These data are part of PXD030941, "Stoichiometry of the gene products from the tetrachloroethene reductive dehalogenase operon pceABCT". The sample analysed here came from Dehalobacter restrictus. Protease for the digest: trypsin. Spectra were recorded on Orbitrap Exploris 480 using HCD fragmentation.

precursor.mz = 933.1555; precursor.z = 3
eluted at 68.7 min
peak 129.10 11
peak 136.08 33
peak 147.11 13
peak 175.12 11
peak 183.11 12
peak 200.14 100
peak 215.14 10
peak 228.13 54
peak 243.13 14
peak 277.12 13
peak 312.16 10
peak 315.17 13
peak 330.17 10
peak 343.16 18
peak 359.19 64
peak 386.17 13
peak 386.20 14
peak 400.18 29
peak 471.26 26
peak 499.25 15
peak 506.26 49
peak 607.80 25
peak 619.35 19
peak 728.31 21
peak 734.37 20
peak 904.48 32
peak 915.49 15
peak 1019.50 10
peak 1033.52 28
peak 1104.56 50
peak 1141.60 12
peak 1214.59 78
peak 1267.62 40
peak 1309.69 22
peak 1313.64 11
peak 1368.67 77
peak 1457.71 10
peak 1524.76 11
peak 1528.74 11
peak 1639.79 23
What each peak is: 175.12: y1 +R, 1214.59: y11, 607.80: y11(2+), 1313.64: y12 +V, 1457.71: y14 +GS, 1528.74: y15 +A, 243.13: b2 +LE, 330.17: b3 +S, 312.16: b3-H2O, 215.14: a2, 228.13: internal IGG, 315.17: internal SIGG, 343.16: internal NVE, 359.19: internal GTIS, 136.08: immonium Y
Sequence: LESIGGIGTISQIAGSVPSAANVEHYAR, 90%
Calculated monoisotopic mass: 2796.4406 Da
Precursor mass error: +1.4 ppm
Intensity explained: 35%
Cleavages seen: 7 of 27
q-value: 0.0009
Protein's organism: Dehalobacter restrictus
Neutral mass: 2796.445 Da
Stretches of unproven order: L1-E2, I4-I13, G15-S16, P18-A27